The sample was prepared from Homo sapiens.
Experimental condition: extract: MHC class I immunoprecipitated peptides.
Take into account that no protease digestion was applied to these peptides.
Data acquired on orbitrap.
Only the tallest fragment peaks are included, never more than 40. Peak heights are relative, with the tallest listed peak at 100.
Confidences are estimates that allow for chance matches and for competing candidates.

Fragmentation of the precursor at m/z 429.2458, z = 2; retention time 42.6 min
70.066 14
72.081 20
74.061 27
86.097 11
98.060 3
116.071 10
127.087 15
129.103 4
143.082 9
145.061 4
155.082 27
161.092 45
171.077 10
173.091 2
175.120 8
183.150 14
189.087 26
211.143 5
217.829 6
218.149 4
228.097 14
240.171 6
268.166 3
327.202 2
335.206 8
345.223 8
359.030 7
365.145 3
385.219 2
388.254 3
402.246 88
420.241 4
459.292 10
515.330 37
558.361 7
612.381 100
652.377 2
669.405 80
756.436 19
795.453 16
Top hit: TSGPIGGLR
Confidence: secure
PTMs: none
Molecular formula: C36H64N12O12
Theoretical neutral mass: 856.4767 Da
Precursor error: +0.4 ppm
Protein match: Nucleosome-remodeling factor subunit BPTF (BPTF, Q12830)
Protein's organism: Homo sapiens
Precursor neutral mass: 856.477 Da
Ion assignments:
- y(1)+ +R, 175.120
- y(3)+ +GL, 345.223
- y(4)+ +G, 402.246
- y(5)+ +I, 515.330
- y(6)+ +P, 612.381
- y(7)+ +G, 669.405
- y(7)++, 335.206
- y(8)+ +S, 756.436
- b(2)+ +TS, 189.087
- y(4)-NH3+, 385.219
- y(7)-NH3+, 652.377
- b(2)-H2O+, 171.077
- b(3)-H2O+, 228.097
- a(1)+, 74.061
- a(2)+, 161.092
- p-H2O++, 420.241
- int(GP-CO), 127.087
- int(SG), 145.061
- int(GP), 155.082
- int(PI-CO), 183.150
- int(PI), 211.143
- int(GPI), 268.166
- immonium P, 70.066
- immonium L/I, 86.097